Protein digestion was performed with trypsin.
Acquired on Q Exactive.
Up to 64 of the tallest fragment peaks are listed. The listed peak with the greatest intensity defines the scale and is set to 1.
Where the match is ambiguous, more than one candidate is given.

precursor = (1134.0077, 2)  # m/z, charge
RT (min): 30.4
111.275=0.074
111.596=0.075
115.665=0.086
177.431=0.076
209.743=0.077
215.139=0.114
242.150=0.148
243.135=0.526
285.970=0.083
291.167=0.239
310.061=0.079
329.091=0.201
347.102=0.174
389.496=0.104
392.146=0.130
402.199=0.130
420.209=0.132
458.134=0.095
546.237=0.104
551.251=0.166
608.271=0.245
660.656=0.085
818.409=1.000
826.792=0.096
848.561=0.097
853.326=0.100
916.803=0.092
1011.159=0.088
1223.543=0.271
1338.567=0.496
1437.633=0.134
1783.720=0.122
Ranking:
1) LELQGC[Carbamidomethyl]EVN[Deamidated]GC[Carbamidomethyl]STPLGMESGK, very high, 99%
Precursor mass error: +4.1 ppm
Intensity explained: 73%
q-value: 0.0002
Residues whose order the peaks leave open: L1-E2, L3-Q4, G5-E7, G10-T13, P14-L15, S19-K21
Annotation:
215.139: a2
242.150: internal LQ
243.135: b2
291.167: y3
329.091: internal GC[Carbamidomethyl]E-H2O
347.102: internal GC[Carbamidomethyl]E
402.199: y4-H2O
420.209: y4
551.251: y5
608.271: y6
818.409: y8
1223.543: y12
1338.567: y13
1437.633: y14
1783.720: y17